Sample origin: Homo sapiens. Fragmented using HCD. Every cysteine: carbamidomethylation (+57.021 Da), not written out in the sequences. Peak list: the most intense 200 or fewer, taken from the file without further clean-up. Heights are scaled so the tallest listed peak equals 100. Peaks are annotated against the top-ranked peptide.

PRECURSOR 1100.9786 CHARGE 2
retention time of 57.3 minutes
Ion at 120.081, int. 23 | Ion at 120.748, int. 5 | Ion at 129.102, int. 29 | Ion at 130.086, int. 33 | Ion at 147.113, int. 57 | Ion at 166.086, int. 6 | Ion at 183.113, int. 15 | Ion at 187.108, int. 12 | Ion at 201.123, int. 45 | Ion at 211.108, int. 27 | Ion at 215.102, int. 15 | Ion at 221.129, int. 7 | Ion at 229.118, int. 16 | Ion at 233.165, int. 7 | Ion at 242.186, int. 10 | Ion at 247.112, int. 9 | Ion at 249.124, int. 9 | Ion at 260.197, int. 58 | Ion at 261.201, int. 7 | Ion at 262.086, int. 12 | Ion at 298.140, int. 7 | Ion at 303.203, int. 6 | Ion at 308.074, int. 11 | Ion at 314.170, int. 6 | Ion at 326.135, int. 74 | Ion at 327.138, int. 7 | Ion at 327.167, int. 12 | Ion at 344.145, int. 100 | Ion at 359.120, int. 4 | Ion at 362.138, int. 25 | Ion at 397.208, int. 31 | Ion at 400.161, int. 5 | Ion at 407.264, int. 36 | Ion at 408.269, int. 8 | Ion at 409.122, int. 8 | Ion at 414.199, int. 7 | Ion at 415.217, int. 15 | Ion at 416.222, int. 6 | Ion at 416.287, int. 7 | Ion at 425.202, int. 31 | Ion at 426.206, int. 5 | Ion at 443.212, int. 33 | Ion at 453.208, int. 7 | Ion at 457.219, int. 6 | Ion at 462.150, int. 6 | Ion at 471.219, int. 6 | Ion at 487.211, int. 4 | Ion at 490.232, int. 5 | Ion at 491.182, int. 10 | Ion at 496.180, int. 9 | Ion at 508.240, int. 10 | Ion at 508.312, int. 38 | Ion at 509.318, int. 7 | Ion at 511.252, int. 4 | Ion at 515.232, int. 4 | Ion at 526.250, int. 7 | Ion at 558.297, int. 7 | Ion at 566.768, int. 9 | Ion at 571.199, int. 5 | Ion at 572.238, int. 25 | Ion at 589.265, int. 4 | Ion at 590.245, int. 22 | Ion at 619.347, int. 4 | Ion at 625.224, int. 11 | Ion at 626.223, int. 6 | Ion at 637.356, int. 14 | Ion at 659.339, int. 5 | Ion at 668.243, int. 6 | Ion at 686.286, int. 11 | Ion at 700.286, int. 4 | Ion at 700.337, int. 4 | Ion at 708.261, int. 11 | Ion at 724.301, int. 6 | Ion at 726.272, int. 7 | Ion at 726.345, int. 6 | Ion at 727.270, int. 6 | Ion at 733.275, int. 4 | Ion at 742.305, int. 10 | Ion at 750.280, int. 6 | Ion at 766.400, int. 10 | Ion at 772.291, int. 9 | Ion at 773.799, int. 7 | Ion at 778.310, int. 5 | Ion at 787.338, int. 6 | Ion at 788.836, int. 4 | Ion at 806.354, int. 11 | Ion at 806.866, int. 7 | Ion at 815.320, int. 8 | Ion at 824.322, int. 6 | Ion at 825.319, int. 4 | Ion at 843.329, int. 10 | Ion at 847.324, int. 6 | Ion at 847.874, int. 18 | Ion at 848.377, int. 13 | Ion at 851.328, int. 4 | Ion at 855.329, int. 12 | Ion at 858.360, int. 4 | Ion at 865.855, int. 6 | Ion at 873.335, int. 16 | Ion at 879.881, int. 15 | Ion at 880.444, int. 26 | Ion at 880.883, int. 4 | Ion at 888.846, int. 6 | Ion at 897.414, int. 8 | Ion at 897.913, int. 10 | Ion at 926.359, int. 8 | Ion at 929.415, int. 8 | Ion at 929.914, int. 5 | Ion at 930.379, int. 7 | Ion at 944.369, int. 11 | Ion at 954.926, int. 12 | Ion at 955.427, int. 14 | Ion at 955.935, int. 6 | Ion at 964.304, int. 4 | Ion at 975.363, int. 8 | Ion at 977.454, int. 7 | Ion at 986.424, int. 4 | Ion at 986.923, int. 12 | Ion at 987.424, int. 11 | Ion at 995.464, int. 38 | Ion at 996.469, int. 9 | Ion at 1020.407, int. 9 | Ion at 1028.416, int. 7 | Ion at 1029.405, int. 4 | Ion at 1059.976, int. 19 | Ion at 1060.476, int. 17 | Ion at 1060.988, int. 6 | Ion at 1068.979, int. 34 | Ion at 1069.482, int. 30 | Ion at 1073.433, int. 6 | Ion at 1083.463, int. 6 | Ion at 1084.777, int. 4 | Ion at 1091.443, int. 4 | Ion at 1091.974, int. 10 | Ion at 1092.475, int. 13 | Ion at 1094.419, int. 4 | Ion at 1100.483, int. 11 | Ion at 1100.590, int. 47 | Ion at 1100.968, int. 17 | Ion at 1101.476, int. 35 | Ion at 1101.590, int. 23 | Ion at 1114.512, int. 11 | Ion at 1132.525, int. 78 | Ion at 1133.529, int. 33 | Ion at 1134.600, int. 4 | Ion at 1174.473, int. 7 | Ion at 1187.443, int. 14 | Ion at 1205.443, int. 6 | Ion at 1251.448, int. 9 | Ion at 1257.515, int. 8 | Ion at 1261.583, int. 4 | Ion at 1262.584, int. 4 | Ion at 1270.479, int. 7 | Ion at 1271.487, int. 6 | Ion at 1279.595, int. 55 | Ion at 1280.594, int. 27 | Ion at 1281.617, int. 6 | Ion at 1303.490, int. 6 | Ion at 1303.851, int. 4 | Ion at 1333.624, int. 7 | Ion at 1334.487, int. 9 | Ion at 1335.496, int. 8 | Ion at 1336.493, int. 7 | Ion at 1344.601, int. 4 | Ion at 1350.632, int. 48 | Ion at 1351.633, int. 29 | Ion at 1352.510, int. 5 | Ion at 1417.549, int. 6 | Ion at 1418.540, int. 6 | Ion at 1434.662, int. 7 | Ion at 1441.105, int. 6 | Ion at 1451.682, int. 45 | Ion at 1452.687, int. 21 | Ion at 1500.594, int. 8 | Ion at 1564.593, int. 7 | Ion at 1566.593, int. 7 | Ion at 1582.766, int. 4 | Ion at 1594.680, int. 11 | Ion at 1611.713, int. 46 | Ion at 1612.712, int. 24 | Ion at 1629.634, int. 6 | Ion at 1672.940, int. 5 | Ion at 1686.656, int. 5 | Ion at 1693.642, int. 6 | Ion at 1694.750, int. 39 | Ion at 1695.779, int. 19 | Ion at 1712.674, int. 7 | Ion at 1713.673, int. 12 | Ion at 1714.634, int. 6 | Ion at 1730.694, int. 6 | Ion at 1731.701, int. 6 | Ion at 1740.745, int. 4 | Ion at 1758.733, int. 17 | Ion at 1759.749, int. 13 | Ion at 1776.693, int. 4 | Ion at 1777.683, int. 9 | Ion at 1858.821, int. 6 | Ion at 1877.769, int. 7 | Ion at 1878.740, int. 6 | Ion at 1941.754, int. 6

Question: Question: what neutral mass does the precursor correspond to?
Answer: 2199.943 Da, which is the difference m/z − 1.00728 multiplied by 2.

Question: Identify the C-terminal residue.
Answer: Lysine (K).

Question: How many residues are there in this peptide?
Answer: Residues: 18.

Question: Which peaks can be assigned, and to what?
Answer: 147.113 [y1 +K], 260.197 [y2 +L], 407.264 [y3 +F], 508.312 [y4 +T], 637.356 [y5 +E], 766.400 [y6 +E], 880.444 [y7 +N], 995.464 [y8 +D], 1132.525 [y9 +H], 566.768 [y9^2], 1279.595 [y10 +F], 1350.632 [y11 +A], 1451.682 [y12 +T], 726.345 [y12^2], 1611.713 [y13 +C], 806.354 [y13^2], 1758.733 [y14 +M(+15.99)], 879.881 [y14^2], 929.415 [y15^2 +V], 986.923 [y16^2 +D], 229.118 [b2 +EV], 344.145 [b3 +D], 443.212 [b4 +V], 590.245 [b5 +M(+15.99)], 750.280 [b6 +C], 851.328 [b7 +T], 1564.593 [b13], 1693.642 [b14 +E], 847.324 [b14^2], 1941.754 [b16 +TF], 129.102 [y1-18], 130.086 [y1-17], 242.186 [y2-18], 619.347 [y5-18], 977.454 [y8-18], 1114.512 [y9-18], 1261.583 [y10-18], 1434.662 [y12-17], 1594.680 [y13-17], 1694.750 [y14-64], 1740.745 [y14-18], 847.874 [y14-64^2], 897.414 [y15-64^2], 954.926 [y16-64^2], 211.108 [b2-18], 326.135 [b3-18], 425.202 [b4-18], 526.250 [b5-64], 572.238 [b5-18], 686.286 [b6-64], 858.360 [b8-64], 1257.515 [b11-64], 1303.490 [b11-18], 1417.549 [b12-18], 1418.540 [b12-17], 773.799 [b13-18^2], 1730.694 [b15-64], 1776.693 [b15-18], 1777.683 [b15-17], 888.846 [b15-18^2], 1877.769 [b16-64], 201.123 [a2], 415.217 [a4], 1068.979 [precursor-64^2], 1091.974 [precursor-18^2], 187.108 [int. VD-28], 215.102 [int. VD], 221.129 [int. TF-28], 247.112 [int. VM(+15.99)], 249.124 [int. TF], 262.086 [int. CT], 308.074 [int. M(+15.99)C], 314.170 [int. VDV], 359.120 [int. DNE], 362.138 [int. DVM(+15.99)], 400.161 [int. FHD], 409.122 [int. M(+15.99)CT], 457.219 [int. TAFH], 496.180 [int. HDNE], 120.081 [imm F], 261.201 [y2 M+1], 327.138 [b3-18 M+1], 408.269 [y3 M+1], 416.222 [a4 M+1], 426.206 [b4-18 M+1], 509.318 [y4 M+1], 848.377 [y14-64^2 M+1], 897.913 [y15-64^2 M+1], 929.914 [y15^2 M+1], 955.427 [y16-64^2 M+1], 955.935 [y16-64^2 M+2], 987.424 [y16^2 M+1], 996.469 [y8 M+1], 1069.482 [precursor-64^2 M+1], 1092.475 [precursor-18^2 M+1], 1133.529 [y9 M+1], 1262.584 [y10-18 M+1], 1280.594 [y10 M+1], 1351.633 [y11 M+1], 1452.687 [y12 M+1], 1612.712 [y13 M+1], 1731.701 [b15-64 M+1], 1759.749 [y14 M+1]

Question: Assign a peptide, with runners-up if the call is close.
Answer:
1. EVDVM(+15.99)CTAFHDNEETFLK | firm